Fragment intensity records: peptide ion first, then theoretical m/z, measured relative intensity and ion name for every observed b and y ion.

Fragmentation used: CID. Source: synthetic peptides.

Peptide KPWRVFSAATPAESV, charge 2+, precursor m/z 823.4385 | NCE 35
MZ 334.161 INT 3 [y3]
MZ 412.234 INT 2 [b3]
MZ 502.251 INT 78 [y5]
MZ 522.293 INT 1 [b9++]
MZ 568.335 INT 4 [b4]
MZ 572.817 INT 10 [b10++]
MZ 603.298 INT 25 [y6]
MZ 621.343 INT 5 [b11++]
MZ 656.862 INT 30 [b12++]
MZ 667.404 INT 7 [b5]
MZ 674.336 INT 4 [y7]
MZ 710.865 INT 1 [y13++]
MZ 721.383 INT 100 [b13++]
MZ 745.373 INT 4 [y8]
MZ 759.391 INT 23 [y14++]
MZ 764.899 INT 59 [b14++]
MZ 814.472 INT 93 [b6]
MZ 901.504 INT 5 [b7]
MZ 972.541 INT 21 [b8]
MZ 979.473 INT 3 [y10]
MZ 1043.578 INT 48 [b9]
MZ 1144.626 INT 80 [b10]
MZ 1234.643 INT 7 [y12]
MZ 1312.716 INT 5 [b12]
MZ 1420.722 INT 9 [y13]
MZ 1441.759 INT 2 [b13]
MZ 1517.775 INT 4 [y14]

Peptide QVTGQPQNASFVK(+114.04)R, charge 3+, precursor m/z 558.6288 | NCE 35
MZ 175.119 INT 2 [y1]
MZ 228.134 INT 2 [b2]
MZ 332.200 INT 4 [y4++]
MZ 375.716 INT 7 [y5++]
MZ 386.203 INT 4 [b4]
MZ 411.235 INT 6 [y6++]
MZ 417.257 INT 7 [y2]
MZ 468.257 INT 5 [y7++]
MZ 514.262 INT 6 [b5]
MZ 516.325 INT 12 [y3]
MZ 532.286 INT 2 [y8++]
MZ 580.812 INT 100 [y9++]
MZ 644.841 INT 4 [y10++]
MZ 663.394 INT 12 [y4]
MZ 673.352 INT 9 [y11++]
MZ 723.876 INT 34 [y12++]
MZ 750.426 INT 23 [y5]
MZ 821.463 INT 5 [y6]
MZ 935.506 INT 6 [y7]

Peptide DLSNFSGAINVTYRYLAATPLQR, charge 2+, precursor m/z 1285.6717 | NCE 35
MZ 513.314 INT 4 [y4]
MZ 614.362 INT 3 [y5]
MZ 685.399 INT 3 [y6]
MZ 756.436 INT 5 [y7]
MZ 776.436 INT 2 [y13++]
MZ 833.457 INT 1 [y14++]
MZ 869.520 INT 3 [y8]
MZ 905.436 INT 2 [b9]
MZ 925.518 INT 2 [y16++]
MZ 954.029 INT 5 [y17++]
MZ 997.545 INT 2 [y18++]
MZ 1032.584 INT 6 [y9]
MZ 1071.079 INT 4 [y19++]
MZ 1118.548 INT 4 [b11]
MZ 1128.100 INT 3 [y20++]
MZ 1171.616 INT 8 [y21++]
MZ 1188.685 INT 2 [y10]
MZ 1219.595 INT 13 [b12]
MZ 1228.158 INT 100 [y22++]
MZ 1538.760 INT 2 [b14]
MZ 1701.823 INT 1 [b15]
MZ 1814.907 INT 1 [b16]
MZ 1885.944 INT 2 [b17]
MZ 1956.981 INT 2 [b18]

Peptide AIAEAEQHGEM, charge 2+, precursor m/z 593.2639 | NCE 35
MZ 185.128 INT 8 [b2]
MZ 256.166 INT 8 [b3]
MZ 279.101 INT 1 [y2]
MZ 301.124 INT 1 [y5++]
MZ 365.645 INT 1 [y6++]
MZ 385.208 INT 8 [b4]
MZ 401.163 INT 2 [y7++]
MZ 425.706 INT 1 [b8++]
MZ 454.217 INT 5 [b9++]
MZ 456.245 INT 11 [b5]
MZ 465.685 INT 4 [y8++]
MZ 473.181 INT 7 [y4]
MZ 501.203 INT 36 [y9++]
MZ 518.738 INT 100 [b10++]
MZ 557.745 INT 9 [y10++]
MZ 585.288 INT 12 [b6]
MZ 601.240 INT 2 [y5]
MZ 713.346 INT 6 [b7]
MZ 730.282 INT 18 [y6]
MZ 801.320 INT 22 [y7]
MZ 850.405 INT 5 [b8]
MZ 907.427 INT 4 [b9]
MZ 930.362 INT 19 [y8]
MZ 1001.399 INT 44 [y9]
MZ 1036.469 INT 51 [b10]

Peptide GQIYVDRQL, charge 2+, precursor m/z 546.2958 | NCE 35
MZ 186.087 INT 28 [b2]
MZ 260.160 INT 4 [y2]
MZ 299.171 INT 29 [b3]
MZ 416.262 INT 13 [y3]
MZ 416.719 INT 7 [b7++]
MZ 453.756 INT 21 [y7++]
MZ 462.235 INT 18 [b4]
MZ 480.749 INT 62 [b8++]
MZ 517.785 INT 5 [y8++]
MZ 531.289 INT 40 [y4]
MZ 561.303 INT 20 [b5]
MZ 630.357 INT 46 [y5]
MZ 676.330 INT 7 [b6]
MZ 793.420 INT 100 [y6]
MZ 832.431 INT 19 [b7]
MZ 906.504 INT 44 [y7]
MZ 960.490 INT 6 [b8]

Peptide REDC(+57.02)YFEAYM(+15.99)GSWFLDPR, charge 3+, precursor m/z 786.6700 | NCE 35
MZ 272.172 INT 29 [y2]
MZ 387.199 INT 12 [y3]
MZ 500.283 INT 6 [y4]
MZ 536.214 INT 3 [b8++]
MZ 561.209 INT 7 [b4]
MZ 562.763 INT 1 [y9++]
MZ 617.745 INT 6 [b9++]
MZ 644.295 INT 6 [y10++]
MZ 647.351 INT 16 [y5]
MZ 679.814 INT 4 [y11++]
MZ 691.263 INT 12 [b10++]
MZ 719.774 INT 3 [b11++]
MZ 724.272 INT 3 [b5]
MZ 744.335 INT 4 [y12++]
MZ 763.290 INT 18 [b12++]
MZ 833.430 INT 12 [y6]
MZ 856.329 INT 16 [b13++]
MZ 871.340 INT 6 [b6]
MZ 899.401 INT 12 [y14++]
MZ 920.462 INT 6 [y7]
MZ 929.864 INT 16 [b14++]
MZ 977.484 INT 21 [y8]
MZ 979.416 INT 1 [y15++]
MZ 986.406 INT 76 [b15++]
MZ 1000.383 INT 4 [b7]
MZ 1043.919 INT 100 [b16++]
MZ 1071.420 INT 6 [b8]
MZ 1101.451 INT 1 [y17++]
MZ 1124.519 INT 4 [y9]
MZ 1234.483 INT 3 [b9]